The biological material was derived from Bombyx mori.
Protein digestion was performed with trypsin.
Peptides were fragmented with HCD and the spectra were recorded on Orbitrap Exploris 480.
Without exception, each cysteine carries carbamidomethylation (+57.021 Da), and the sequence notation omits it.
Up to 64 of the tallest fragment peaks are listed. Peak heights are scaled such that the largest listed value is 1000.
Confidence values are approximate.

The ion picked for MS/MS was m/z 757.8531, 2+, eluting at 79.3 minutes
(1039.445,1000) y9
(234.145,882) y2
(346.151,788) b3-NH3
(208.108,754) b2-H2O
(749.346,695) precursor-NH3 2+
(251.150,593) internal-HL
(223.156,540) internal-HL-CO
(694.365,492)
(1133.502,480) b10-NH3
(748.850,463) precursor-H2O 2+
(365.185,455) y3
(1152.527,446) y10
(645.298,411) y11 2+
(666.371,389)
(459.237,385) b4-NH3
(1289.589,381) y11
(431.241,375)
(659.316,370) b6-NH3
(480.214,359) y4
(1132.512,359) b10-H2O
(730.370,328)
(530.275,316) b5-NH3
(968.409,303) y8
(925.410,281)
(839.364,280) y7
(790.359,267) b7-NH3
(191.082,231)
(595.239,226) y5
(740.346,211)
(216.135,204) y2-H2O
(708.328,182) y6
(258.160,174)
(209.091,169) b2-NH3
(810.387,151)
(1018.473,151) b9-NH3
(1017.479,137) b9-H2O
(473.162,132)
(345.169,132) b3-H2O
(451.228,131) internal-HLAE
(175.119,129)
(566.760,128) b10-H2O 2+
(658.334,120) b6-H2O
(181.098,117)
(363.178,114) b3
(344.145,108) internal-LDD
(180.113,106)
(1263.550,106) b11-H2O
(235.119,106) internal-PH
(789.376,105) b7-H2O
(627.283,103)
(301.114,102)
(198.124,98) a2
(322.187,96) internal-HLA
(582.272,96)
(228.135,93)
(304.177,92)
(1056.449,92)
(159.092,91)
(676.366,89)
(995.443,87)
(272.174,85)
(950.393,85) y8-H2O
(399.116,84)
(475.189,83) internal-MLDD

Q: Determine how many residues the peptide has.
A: Residues: 13.

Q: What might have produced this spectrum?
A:
#1 QPHLAEMLDDMSK (99%)

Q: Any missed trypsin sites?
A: No missed cleavages.

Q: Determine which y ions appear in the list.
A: y2, y3, y4, y5, y6, y7, y8, y9, y10 and y11.

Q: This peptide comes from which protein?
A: Signal transducer and activator of transcription (100302627, A0A8R2QX78), residues 301 to 313; number of other genes with the same peptide: 1.

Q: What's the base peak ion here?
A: The identity of the m/z 1039.445 peak is y9: the last 9 residues (AEMLDDMSK), charge 1+.